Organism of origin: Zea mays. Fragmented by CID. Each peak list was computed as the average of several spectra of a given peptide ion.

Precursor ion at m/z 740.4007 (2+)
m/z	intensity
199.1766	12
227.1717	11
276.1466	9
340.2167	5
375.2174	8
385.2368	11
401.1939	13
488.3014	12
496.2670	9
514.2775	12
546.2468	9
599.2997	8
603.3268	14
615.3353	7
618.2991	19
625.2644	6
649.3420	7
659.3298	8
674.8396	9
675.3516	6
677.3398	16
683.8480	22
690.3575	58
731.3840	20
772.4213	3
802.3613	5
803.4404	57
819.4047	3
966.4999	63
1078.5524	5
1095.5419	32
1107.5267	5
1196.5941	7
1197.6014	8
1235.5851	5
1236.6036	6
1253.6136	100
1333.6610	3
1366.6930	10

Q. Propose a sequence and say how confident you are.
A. IIGTEYLSDLVEK
Estimated confidence: 99%

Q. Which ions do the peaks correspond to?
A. 1253.6136: y11; 966.4999: y8; 690.3575: y6; 803.4404: y7; 1095.5419: y9; 683.8480: y12²⁺; 731.3840: p-H2O²⁺; 618.2991: y11-H2O²⁺; 677.3398: b6; 603.3268: y5; 401.1939: internal IGTE; 514.2775: b5; 488.3014: y4; 199.1766: a2; 227.1717: b2; 385.2368: b4; 1366.6930: y12; 496.2670: b5-H2O; 674.8396: y12-H2O²⁺; 659.3298: b6-H2O; 1197.6014: y10 13C; 375.2174: y3; 1196.5941: y10; 649.3420: a6; 675.3516: y12-H2O²⁺ 13C; 1236.6036: y11-H2O 13C; 1235.5851: y11-H2O; 1333.6610: b12; 772.4213: b7-H2O